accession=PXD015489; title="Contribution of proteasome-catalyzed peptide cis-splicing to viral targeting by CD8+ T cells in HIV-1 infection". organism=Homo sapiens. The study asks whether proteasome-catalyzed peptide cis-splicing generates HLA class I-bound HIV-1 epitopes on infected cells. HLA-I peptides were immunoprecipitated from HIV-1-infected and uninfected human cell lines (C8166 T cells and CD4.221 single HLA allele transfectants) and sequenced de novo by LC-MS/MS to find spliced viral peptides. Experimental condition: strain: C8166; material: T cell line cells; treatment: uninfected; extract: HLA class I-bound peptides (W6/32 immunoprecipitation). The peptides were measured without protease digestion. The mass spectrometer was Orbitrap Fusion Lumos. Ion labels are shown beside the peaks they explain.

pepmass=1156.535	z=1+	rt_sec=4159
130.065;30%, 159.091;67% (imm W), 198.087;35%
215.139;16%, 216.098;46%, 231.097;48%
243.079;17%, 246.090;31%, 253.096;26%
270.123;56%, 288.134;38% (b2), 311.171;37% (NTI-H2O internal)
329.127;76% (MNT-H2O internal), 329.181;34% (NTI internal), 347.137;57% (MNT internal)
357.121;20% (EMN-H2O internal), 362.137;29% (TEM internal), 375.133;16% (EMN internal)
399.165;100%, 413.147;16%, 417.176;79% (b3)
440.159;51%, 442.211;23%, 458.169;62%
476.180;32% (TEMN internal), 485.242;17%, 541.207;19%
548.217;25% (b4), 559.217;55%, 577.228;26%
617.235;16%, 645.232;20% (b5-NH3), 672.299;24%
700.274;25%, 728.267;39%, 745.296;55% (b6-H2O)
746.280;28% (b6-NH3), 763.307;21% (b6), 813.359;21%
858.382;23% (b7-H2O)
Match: WTEMNTIVY
Certainty: 98%
Close rivals: none in contention
Molecular formula: C53H77N11O16S
Matched intensity: 45%
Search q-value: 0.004
From protein: Chromodomain-helicase-DNA-binding protein 8 (CHD8, Q9HCK8)
Location: 881-889
Observed mass: 1155.528 Da
Order not shown by the fragments: W1-T2, N5-T6, I7-Y9